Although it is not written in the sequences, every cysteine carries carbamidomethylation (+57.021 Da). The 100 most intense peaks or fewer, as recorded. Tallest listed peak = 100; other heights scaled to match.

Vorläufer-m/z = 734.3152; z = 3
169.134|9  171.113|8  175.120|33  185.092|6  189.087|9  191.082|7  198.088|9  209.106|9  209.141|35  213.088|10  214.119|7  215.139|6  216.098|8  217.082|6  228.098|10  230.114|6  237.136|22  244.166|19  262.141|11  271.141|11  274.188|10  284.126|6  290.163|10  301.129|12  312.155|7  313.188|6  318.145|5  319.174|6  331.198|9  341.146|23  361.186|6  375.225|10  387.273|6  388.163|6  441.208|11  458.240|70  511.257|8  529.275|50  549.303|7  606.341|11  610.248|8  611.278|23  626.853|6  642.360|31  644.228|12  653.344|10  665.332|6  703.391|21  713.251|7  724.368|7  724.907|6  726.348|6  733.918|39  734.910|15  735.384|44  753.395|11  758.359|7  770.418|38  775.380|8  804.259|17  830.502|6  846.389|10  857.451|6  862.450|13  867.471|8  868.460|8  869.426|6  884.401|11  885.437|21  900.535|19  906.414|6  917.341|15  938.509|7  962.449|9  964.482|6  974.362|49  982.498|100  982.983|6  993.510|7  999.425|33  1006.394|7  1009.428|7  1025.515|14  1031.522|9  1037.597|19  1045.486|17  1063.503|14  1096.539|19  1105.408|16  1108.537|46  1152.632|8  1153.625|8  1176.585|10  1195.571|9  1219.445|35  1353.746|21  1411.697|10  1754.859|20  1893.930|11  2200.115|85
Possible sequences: {"HAGCSMCLGMNPDQLAPGER": "99%"}
Mods: only the fixed ones; Formula: C87H141N29O30S4; Calculated monoisotopic mass: 2199.9282 Da; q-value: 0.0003; Protein: 3-isopropylmalate dehydratase large subunit (leuC2, A0ABY3YYR6); Location: 404-423; Neutral mass: 2199.924 Da; Order not fixed by the main ion series: H1-A2, G3-M6, G18-E19
Marked peaks:
175.12,y1
209.11,b2
284.13,int PGE
313.19,int QLA
341.15,int PDQ
361.19,y3
441.21,y4-NH3
458.24,y4
511.26,y5-H2O
529.28,y5
642.36,y6
644.23,b6
753.40,y7-NH3
770.42,y7
804.26,b7
885.44,y8
917.34,b8
964.48,y9-H2O
974.36,b9
982.50,y9
1096.54,y10
1105.41,b10
1219.45,b11

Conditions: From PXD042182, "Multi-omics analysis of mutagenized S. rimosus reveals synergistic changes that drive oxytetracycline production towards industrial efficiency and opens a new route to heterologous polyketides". Sample: Streptomyces rimosus subsp. rimosus. Sample details: material: cells. The proteins were cleaved with trypsin. The peptides were measured on Q Exactive HF. Note that fragments of known charge are reported as if singly charged.